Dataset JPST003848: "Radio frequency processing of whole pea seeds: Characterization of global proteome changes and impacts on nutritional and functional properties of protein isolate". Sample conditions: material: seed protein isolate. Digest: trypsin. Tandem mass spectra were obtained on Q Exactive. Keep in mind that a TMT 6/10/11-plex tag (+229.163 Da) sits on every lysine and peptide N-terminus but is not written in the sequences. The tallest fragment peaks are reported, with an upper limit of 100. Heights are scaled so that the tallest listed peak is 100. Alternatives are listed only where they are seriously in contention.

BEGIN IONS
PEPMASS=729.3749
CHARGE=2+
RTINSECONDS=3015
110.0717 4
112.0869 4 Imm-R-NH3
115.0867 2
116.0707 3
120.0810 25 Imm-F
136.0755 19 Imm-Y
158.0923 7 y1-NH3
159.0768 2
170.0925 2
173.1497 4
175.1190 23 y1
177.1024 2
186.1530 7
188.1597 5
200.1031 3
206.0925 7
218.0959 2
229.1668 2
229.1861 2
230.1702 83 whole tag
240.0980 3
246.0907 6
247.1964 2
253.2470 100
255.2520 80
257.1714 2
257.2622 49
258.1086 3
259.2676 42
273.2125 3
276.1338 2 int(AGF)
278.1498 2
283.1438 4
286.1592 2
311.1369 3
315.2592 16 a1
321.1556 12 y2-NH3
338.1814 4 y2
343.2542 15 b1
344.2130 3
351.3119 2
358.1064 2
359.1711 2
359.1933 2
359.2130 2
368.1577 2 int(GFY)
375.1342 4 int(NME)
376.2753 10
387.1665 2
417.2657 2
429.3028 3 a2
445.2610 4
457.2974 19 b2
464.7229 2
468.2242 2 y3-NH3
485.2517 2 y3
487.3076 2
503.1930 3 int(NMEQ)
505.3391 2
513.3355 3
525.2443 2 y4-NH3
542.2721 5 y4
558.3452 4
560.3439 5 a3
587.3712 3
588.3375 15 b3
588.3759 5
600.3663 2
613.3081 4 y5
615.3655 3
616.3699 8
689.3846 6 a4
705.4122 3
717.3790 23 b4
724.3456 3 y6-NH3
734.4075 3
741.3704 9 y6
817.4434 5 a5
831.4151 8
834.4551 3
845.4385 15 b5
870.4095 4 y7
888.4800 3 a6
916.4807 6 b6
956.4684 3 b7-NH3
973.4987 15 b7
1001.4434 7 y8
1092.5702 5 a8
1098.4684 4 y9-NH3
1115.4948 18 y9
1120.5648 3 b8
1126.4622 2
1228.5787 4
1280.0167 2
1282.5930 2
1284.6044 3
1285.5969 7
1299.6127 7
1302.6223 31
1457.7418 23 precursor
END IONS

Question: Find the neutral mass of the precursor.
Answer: First m/z − 1.00728, then × 2: 1456.735 Da.

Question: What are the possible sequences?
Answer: INMEQAGFYR
Probability correct: 0.99

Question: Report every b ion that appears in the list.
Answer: b1, b2, b3, b4, b5, b6, b7 and b8.